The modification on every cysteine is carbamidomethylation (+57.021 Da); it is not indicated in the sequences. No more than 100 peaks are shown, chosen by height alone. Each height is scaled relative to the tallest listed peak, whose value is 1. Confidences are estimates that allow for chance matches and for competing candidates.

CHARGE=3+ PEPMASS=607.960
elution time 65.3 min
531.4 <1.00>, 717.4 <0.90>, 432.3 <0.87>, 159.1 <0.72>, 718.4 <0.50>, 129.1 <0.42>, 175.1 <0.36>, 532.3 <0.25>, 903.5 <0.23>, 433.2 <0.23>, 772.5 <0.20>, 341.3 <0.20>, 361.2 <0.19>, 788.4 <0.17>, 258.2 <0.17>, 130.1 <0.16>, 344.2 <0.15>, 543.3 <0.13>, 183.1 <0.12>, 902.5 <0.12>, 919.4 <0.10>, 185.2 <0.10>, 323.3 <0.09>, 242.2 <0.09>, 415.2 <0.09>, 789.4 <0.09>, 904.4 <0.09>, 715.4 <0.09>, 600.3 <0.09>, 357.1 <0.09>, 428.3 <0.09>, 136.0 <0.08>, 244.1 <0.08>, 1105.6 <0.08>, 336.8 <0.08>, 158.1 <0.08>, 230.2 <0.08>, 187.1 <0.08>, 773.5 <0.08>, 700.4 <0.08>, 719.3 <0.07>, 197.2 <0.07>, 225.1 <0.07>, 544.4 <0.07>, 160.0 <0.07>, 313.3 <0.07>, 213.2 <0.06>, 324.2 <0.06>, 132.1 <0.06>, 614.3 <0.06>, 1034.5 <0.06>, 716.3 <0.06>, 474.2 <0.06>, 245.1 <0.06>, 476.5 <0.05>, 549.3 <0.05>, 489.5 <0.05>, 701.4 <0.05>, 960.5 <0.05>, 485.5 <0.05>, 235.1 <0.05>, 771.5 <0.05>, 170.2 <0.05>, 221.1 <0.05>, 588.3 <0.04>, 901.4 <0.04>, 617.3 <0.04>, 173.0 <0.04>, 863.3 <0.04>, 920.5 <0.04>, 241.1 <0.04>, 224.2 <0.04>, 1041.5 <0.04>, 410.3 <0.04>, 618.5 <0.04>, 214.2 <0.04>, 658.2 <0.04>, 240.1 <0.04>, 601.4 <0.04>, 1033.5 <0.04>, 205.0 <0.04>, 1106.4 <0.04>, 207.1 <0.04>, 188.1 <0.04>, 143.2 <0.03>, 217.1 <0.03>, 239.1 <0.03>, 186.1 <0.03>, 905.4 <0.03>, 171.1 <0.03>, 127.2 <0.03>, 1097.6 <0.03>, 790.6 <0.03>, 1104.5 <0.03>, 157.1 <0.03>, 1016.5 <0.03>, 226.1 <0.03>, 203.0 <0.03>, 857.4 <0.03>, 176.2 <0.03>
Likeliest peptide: DEEPDWVNTIFLSTR
Probability: 70%
Labelled peaks: {"159.1": "imm(W)", "175.1": "y1+", "772.5": "b6+", "258.2": "y2-H2O+", "600.3": "b10++", "158.1": "y1-NH3+", "773.5": "b6+ isotope", "217.1": "a2+"}

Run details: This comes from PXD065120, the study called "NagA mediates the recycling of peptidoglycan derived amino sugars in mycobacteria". Biological source: Mycolicibacterium smegmatis. Experimental condition: material: whole cells; medium: Middlebrook 7H9; time: mid-exponential phase (OD600 0.8); genotype: nagA deletion mutant. The proteins underwent trypsin digestion. The measurements were made on Orbitrap Fusion. Fragment masses are of low resolution, good to about 0.5 m/z.